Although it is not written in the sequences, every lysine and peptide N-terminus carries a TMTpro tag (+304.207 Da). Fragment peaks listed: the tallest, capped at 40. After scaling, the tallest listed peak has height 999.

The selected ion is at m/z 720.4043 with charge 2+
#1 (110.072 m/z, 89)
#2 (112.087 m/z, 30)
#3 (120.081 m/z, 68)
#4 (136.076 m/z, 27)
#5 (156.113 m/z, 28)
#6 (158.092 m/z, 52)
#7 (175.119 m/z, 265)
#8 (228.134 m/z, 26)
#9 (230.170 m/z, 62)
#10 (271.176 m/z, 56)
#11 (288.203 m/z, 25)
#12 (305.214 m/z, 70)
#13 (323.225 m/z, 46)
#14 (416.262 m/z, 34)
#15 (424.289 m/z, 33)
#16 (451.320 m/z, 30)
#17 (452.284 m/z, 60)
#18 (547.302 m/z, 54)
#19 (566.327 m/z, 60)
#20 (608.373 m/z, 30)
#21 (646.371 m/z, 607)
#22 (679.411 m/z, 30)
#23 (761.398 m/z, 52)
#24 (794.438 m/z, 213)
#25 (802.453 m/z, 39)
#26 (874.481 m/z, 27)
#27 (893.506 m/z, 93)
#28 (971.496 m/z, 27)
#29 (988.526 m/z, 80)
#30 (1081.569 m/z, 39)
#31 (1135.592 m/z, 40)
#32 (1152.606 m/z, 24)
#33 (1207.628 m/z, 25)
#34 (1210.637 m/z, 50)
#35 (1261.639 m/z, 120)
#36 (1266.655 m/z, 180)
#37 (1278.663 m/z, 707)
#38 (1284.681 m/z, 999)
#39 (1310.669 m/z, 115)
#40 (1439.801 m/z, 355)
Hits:
1. FNLDVMGALR (confidence 0.99)
Modified residues: only the fixed ones
Chemical formula: C58[13C]7H107N15[15N]2O17S
Matched intensity: 47%
Backbone bonds with an ion: 9 of 9
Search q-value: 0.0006
Protein: Integrin alpha-7 (ITGA7, Q13683)
Position in protein: 34-43
Taxon: Homo sapiens
Neutral mass: 1438.794 Da
Specificity: one end was not made by the enzyme
Annotated peaks: 112.09 (immonium R-NH3); 120.08 (immonium F); 158.09 (y1-NH3); 175.12 (y1); 271.18 (y2-NH3); 288.20 (y2); 305.21 (cleaved tag); 416.26 (y4); 424.29 (a1); 452.28 (b1); 547.30 (y5); 566.33 (b2); 646.37 (y6); 679.41 (b3); 761.40 (y7); 794.44 (b4); 874.48 (y8); 893.51 (b5); 971.50 (y9-NH3); 988.53 (y9); 1081.57 (b7); 1152.61 (b8); 1439.80 (precursor)

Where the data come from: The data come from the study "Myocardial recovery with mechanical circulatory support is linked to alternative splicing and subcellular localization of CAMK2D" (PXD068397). Material from Homo sapiens was analysed. Protease: trypsin. Instrument for these spectra: Q Exactive HF-X. Multiply charged fragments may be listed at their singly charged m/z, since the data were charge-deconvoluted.